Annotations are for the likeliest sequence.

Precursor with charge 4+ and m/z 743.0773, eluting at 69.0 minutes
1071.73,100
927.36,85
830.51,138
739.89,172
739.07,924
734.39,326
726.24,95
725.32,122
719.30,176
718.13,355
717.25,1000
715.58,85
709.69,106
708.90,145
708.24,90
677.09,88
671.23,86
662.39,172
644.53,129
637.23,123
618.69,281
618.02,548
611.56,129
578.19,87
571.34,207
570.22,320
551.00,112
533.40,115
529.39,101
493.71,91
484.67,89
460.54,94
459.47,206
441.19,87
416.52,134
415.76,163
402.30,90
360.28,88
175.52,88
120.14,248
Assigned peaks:
- 402.30: y3
- 533.40: y4
- 662.39: y5
- 618.02: y15+++
- 441.19: b4
- 570.22: b5
- 717.25: b6
- 830.51: b7
- 415.76: b7++
- 459.47: b8++
- 1071.73: b19-H2O++
- 120.14: immonium F
- 718.13: b6 13C
Best candidate: HGMDEFISSNPC(+57.02)NFDHASLFEMVQR picked at isotope +1
Confidence in the match: 80%

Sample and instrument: Organisms in this study: Homo sapiens and Mus musculus. Conditions of this sample: genotype: Abca4-/-Rdh8-/- double knockout; material: retina. Enzyme: trypsin. Instrument used: Orbitrap Fusion Lumos. Fragmentation used: HCD. Fragment tolerance: 0.5 m/z.